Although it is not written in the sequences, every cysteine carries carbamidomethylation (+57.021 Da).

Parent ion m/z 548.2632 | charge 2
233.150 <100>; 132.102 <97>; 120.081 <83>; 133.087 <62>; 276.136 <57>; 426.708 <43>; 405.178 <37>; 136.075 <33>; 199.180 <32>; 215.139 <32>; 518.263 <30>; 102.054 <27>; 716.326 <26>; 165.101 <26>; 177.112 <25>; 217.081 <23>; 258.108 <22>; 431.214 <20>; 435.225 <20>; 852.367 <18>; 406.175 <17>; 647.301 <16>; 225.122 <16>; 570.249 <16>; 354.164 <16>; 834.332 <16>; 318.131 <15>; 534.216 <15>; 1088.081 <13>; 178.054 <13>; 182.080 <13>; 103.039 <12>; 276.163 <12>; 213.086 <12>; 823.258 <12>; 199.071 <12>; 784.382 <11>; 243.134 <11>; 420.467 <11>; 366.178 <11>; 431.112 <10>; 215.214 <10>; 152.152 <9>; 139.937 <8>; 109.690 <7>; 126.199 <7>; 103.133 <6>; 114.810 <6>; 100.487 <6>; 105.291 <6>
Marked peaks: 102.054 -> imm(E), 120.081 -> imm(F), 132.102 -> y1, 199.071 -> internal ES-18, 215.139 -> y2-18, 217.081 -> internal ES, 225.122 -> internal EL-18, 233.150 -> y2, 243.134 -> internal EL, 258.108 -> internal QE, 276.136 -> b2, 318.131 -> internal SET, 405.178 -> b3, 431.214 -> y4-18, 518.263 -> b4, 647.301 -> b5, 716.326 -> b6-18
Top hit: FQELESETL [99%]
Modified residues: none | Chemical formula: C48H74N10O19 | Backbone bonds with an ion: 6 of 8 | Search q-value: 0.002 | Protein match: Prostatic acid phosphatase (ACP3, P15309) | Protein positions: 164-172 | Protein's organism: Homo sapiens | Specificity: one end was not made by the enzyme

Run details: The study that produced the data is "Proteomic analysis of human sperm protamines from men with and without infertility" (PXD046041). The sample originates from Homo sapiens. The sample: material: sperm; extract: acid-extracted protamines, gel bands of protamine 1 and 2. The sample was digested using trypsin. The data come from Orbitrap Fusion Lumos.